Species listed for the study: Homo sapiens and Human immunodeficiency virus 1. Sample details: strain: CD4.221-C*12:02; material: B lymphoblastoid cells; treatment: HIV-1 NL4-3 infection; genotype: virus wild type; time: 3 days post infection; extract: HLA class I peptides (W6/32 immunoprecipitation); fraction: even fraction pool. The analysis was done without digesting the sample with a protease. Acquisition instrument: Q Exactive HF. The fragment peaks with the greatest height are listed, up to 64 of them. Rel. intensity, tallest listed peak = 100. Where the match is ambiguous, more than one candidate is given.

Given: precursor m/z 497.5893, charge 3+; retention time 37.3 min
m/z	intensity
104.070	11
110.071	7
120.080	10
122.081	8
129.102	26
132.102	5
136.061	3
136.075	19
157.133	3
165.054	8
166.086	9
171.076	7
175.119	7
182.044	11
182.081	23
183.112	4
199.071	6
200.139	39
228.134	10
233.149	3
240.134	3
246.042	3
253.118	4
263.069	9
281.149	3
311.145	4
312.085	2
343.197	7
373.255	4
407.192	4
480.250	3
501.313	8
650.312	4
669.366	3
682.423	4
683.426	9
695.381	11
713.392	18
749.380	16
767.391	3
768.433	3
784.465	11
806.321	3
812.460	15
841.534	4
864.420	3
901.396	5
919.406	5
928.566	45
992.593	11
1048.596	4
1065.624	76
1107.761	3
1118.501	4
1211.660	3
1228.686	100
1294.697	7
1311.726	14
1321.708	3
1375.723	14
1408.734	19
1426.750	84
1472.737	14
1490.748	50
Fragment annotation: [(175.119, "y1"), (373.255, "y3"), (501.313, "y4"), (841.534, "y7"), (928.566, "y8"), (1065.624, "y9"), (1228.686, "y10"), (1375.723, "y11"), (263.069, "b2"), (806.321, "b6"), (1118.501, "b9"), (1048.596, "y9-NH3"), (1211.660, "y10-NH3"), (1311.726, "y11-CH4SO"), (199.071, "b2-CH4SO"), (650.312, "b11-NH3²⁺"), (1490.748, "parent"), (110.071, "imm H"), (136.075, "imm Y")]
Leading candidate: DM[+15.9949]YHSRALQVVR (firm)
Monoisotopic mass: 1489.7460 Da; Precursor mass error: +0.1 ppm; Cleavages seen: 9 of 11; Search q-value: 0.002; From protein: Cystatin-C (CST3, P01034); Position in protein: 66-77; Species: Homo sapiens